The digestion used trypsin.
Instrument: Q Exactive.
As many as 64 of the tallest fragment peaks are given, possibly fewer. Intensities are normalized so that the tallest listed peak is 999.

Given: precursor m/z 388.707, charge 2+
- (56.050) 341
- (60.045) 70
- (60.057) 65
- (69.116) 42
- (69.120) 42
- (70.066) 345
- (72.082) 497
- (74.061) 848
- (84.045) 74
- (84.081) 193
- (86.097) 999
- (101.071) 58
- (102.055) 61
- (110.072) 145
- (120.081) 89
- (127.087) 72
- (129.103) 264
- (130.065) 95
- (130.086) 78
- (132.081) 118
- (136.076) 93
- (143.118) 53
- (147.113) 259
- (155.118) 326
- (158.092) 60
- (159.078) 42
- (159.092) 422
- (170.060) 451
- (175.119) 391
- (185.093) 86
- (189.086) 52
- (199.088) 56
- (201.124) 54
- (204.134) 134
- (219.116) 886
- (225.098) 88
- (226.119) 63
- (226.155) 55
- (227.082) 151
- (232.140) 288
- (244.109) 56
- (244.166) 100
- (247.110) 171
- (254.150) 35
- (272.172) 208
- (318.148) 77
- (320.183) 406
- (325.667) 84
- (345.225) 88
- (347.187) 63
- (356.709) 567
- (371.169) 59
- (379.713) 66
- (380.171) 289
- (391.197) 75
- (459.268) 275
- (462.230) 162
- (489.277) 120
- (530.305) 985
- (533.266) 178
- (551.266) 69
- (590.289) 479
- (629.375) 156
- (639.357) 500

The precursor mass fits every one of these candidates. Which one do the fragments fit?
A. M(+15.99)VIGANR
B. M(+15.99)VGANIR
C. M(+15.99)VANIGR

C, i.e. M(+15.99)VANIGR.

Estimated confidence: confident
Identified fragments: imm. L/I (86.097); y5 (530.305); a2 (219.116); parent-CH4SO++ (356.709); imm. V (72.082); y1 (175.119); y2 (232.140); y4 (459.268); b2 (247.110); y6 (629.375); y3 (345.225); b3 (318.148); y1-NH3 (158.092); b3-CH4SO (254.150)